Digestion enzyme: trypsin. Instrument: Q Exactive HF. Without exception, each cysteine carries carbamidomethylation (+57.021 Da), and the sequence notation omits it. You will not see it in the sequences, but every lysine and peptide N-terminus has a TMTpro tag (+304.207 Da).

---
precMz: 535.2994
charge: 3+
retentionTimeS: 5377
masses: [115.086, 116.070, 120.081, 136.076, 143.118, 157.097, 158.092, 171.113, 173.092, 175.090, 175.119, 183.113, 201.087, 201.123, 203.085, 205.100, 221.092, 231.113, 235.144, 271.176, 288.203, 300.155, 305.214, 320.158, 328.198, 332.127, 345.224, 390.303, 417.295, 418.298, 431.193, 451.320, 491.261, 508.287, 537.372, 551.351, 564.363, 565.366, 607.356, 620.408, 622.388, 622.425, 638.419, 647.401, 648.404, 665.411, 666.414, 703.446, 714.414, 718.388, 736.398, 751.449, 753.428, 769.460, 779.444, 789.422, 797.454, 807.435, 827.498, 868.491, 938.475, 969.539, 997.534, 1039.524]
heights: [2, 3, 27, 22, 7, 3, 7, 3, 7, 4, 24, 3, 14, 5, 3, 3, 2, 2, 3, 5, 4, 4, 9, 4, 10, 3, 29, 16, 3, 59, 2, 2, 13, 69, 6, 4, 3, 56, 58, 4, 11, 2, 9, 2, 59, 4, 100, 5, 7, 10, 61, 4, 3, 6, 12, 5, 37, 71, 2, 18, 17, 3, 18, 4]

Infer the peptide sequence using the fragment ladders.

The precursor is at m/z 535.2994, its charge is 3+, and its neutral mass is 1602.876 Da.

y series, C-terminal end first, starting from the mass of water plus a proton (19.018):
y1 175.119: +156.101 = R
y2 288.203: +113.084 = L/I
y3 345.224: +57.021 = G
y4 508.287: +163.063 = Y
y5 607.356: +99.069 = V
y6 736.398: +129.042 = E
y7 807.435: +71.037 = A
y8 938.475: +131.040 = M
y9 1039.524: +101.049 = T
From the end of the y ladder to the whole peptide (MH+): 564.36 = a gap that may be F + L/I, after taking off the terminal +304.21 (this step gives no order)

The b-ion series, read from the N-terminus, with a start of 1.007 (one proton):
b1 418.298: +417.291 = L/I with the terminal +304.21
b2 565.366: +147.068 = F
b3 666.414: +101.048 = T
b4 797.454: +131.040 = M
b5 868.491: +71.037 = A
b6 997.534: +129.043 = E

Sequence matched: IFTMAEVYGIR (theoretical mass 1602.876 Da). The steps do not tell L from I, so the letters chosen there are not shown by the ladders.

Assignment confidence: confident
Fragment ions: y1 at 175.119 | y2 at 288.203 | y3 at 345.224 | y4 at 508.287 | y5 at 607.356 | y6 at 736.398 | y7 at 807.435 | y8 at 938.475 | y9 at 1039.524 | b1 at 418.298 | b2 at 565.366 | b3 at 666.414 | b4 at 797.454 | b5 at 868.491 | b6 at 997.534 | y1-NH3 at 158.092 | y2-NH3 at 271.176 | y3-NH3 at 328.198 | y4-NH3 at 491.261 | y6-H2O at 718.388 | y7-H2O at 789.422 | b3-H2O at 648.404 | b4-H2O at 779.444 | a1 at 390.303 | a2 at 537.372 | a3 at 638.419 | a4 at 769.460 | a6 at 969.539 | internal GI-CO at 143.118 | internal GI at 171.113 | internal AE-CO at 173.092 | internal MA-CO at 175.090 | internal AE at 201.087 | internal MA at 203.085 | internal YG at 221.092 | internal AEV at 300.155 | internal VYG at 320.158 | internal MAE at 332.127 | internal MAEV at 431.193 | immonium F at 120.081 | immonium Y at 136.076 | tag ion at 305.214